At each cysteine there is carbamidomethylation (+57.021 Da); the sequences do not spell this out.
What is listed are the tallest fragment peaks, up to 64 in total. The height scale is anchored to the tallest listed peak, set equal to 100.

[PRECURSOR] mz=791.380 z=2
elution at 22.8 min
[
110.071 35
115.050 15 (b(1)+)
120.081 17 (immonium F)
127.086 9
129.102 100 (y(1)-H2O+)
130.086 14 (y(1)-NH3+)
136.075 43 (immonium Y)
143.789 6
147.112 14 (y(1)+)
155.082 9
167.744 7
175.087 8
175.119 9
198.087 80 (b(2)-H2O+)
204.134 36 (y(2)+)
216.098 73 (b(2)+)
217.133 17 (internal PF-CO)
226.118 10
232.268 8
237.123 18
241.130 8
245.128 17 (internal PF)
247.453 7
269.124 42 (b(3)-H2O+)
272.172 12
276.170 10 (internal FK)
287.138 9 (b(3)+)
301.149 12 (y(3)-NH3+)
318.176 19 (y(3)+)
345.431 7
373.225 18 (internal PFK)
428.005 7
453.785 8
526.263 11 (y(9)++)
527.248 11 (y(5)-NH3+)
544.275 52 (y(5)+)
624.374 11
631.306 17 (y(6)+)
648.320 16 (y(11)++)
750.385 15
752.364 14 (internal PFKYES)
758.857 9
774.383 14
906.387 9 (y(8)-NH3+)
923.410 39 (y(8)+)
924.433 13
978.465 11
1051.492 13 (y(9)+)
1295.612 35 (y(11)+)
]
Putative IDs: {"(+43.01)-ATAPFKYESPENGK": "very strong"}
Monoisotopic mass: 1580.7471 Da
Explained intensity: 76%
Cleavages seen: 10 of 13
Species: Homo sapiens

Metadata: Sample source (organism): Homo sapiens. Sample conditions: material: lung tissue; clinical group: adjacent non-tumor lung; method: label-free LC-MS/MS, Q Exactive, basic reversed-phase fractionation; fraction: bRPLC fraction 07. Cleaved with trypsin. Fragmentation method: HCD.